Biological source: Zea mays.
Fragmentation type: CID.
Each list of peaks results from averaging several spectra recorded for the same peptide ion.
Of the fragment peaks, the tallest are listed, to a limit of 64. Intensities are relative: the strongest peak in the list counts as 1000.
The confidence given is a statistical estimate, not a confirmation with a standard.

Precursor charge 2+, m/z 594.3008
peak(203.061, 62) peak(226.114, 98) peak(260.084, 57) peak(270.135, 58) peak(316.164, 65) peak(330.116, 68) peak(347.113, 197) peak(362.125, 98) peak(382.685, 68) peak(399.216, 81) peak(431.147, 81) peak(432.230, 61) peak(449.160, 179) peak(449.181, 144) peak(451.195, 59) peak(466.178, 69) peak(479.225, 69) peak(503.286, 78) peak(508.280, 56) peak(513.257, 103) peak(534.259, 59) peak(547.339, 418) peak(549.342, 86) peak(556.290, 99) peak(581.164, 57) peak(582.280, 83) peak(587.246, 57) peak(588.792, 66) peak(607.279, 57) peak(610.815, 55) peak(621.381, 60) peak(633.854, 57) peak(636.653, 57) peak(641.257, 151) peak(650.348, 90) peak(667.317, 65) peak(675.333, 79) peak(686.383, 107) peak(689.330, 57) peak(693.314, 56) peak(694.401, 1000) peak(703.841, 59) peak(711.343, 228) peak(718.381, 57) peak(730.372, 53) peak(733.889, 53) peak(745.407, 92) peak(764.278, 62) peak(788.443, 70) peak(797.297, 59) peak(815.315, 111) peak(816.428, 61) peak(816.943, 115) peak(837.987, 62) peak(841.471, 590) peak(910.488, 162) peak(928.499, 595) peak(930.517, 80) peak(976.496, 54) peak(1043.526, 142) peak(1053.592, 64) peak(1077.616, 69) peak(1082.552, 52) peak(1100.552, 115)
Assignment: SGDSFFSSLIK
ID confidence: 99%
Molecular formula: C54H82N12O18
Calculated mass: 1186.5870 Da
Bonds covered: 7 of 10
Order not fixed by the main ion series: L9-K11
Labelled peaks: internal DS 203.06, b3 260.08, b4 347.11, y9-H2O^2+ 513.26, y5 547.34, b6 641.26, y6 694.40, b8-H2O 797.30, b8 815.32, y7 841.47, y8-H2O 910.49, y8 928.50, y9 1043.53, y10-H2O 1082.55, y10 1100.55